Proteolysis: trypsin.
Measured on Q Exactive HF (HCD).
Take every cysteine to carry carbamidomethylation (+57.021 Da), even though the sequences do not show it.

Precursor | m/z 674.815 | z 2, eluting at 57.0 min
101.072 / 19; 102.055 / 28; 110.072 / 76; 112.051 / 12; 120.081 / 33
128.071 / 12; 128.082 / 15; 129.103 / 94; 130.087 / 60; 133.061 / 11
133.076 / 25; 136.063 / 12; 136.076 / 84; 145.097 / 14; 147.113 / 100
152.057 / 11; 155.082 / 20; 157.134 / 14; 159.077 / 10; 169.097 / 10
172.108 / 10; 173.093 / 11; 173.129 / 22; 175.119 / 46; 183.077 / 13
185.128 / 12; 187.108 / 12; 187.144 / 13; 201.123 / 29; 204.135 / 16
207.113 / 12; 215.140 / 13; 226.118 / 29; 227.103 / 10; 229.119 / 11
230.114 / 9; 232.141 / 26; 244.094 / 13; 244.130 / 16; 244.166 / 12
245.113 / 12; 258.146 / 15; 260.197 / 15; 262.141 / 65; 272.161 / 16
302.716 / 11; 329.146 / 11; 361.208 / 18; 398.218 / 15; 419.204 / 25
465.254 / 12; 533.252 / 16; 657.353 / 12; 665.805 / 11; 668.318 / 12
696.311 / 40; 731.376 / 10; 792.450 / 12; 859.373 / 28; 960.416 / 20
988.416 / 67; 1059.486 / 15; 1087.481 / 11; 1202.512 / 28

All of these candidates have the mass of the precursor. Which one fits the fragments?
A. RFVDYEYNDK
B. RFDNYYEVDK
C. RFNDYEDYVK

It's B: RFDNYYEVDK.

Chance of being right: 99%
Annotation: 147.11 y1; 129.10 y1-H2O; 136.08 immonium Y; 988.42 b7; 262.14 y2; 130.09 y1-NH3; 696.31 b5; 120.08 immonium F; 201.12 internal-EV-CO; 102.06 immonium E; 1202.51 b9; 859.37 b6; 419.20 b3; 960.42 a7; 361.21 y3; 244.13 y2-H2O; 533.25 b4; 1059.49 a8; 245.11 y2-NH3; 668.32 a5; 229.12 internal-EV; 665.81 parent-H2O++; 1087.48 b8